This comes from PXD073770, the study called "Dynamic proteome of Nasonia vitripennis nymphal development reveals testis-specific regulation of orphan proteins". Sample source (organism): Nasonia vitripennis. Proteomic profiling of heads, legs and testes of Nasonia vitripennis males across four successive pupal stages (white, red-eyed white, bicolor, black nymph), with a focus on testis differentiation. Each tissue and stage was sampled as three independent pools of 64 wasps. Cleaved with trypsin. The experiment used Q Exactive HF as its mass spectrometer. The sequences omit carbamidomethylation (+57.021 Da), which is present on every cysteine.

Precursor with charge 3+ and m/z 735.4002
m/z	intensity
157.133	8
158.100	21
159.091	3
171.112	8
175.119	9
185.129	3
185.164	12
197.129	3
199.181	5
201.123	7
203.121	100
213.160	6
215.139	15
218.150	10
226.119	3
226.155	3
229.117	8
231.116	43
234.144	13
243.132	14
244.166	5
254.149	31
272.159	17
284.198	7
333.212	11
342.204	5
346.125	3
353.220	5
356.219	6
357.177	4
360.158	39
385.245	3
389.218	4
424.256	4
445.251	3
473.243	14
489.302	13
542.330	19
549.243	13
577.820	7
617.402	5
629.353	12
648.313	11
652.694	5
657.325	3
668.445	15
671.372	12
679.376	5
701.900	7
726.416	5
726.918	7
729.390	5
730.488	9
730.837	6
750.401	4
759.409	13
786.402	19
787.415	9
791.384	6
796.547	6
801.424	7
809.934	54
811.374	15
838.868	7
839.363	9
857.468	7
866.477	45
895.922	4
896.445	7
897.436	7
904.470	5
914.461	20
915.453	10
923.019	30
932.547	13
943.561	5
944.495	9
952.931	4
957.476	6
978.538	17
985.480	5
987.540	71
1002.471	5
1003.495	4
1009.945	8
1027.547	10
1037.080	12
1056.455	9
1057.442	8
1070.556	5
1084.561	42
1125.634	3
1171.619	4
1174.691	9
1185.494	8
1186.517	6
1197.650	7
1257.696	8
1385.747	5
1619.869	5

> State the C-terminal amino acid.
Lysine [K].

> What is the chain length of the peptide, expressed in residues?
20 residues.

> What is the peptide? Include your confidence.
MVELITDEVNKSDLKGVVSK
Match probability: 0.99
Close rivals: -

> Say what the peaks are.
197.129 = int(IT-H2O), 201.123 = int(VE-CO), 203.121 = a2, 215.139 = int(IT), 229.117 = int(VE), 231.116 = b2, 234.144 = y2, 243.132 = int(EL), 333.212 = y3, 342.204 = int(VEL), 346.125 = int(TDE), 356.219 = int(ELI), 360.158 = b3, 473.243 = b4, 489.302 = y5, 617.402 = y6, 701.900 = y13²⁺, 729.390 = precursor-H2O³⁺, 730.488 = y7, 750.401 = y14-H2O²⁺, 759.409 = y14²⁺, 801.424 = y15-NH3²⁺, 809.934 = y15²⁺, 857.468 = y16-H2O²⁺, 866.477 = y16²⁺, 923.019 = y17²⁺, 932.547 = y9, 978.538 = y18-H2O²⁺, 987.540 = y18²⁺, 1037.080 = y19²⁺
Likely also present: GLLENMYVCNQK, 2+, precursor 734.85. Ions: 171.112 = b2, 284.198 = b3, 549.243 = y4, 648.313 = y5, 811.374 = y6, 1056.455 = y8, 1185.494 = y9